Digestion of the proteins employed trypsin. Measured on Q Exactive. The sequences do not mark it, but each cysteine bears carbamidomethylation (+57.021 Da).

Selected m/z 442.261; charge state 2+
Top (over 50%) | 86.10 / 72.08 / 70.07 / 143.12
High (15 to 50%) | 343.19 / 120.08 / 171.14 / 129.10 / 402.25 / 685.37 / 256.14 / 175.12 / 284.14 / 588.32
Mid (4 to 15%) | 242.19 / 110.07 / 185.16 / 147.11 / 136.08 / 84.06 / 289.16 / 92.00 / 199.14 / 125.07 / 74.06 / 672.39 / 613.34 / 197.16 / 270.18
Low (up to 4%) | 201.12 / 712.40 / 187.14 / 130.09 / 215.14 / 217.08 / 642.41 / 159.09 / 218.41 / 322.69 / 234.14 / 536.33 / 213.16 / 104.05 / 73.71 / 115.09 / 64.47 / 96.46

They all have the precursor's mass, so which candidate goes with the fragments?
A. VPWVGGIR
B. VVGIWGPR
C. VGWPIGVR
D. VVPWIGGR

Candidate D.

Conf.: high, 99%
Fragment ions: 70.07 -> imm P, 72.08 -> imm V, 86.10 -> imm L/I, 159.09 -> imm W, 175.12 -> y_1, 199.14 -> b_2, 256.14 -> internal-PW-CO, 284.14 -> internal-PW, 289.16 -> y_3, 343.19 -> y_6++, 402.25 -> y_4, 588.32 -> y_5, 685.37 -> y_6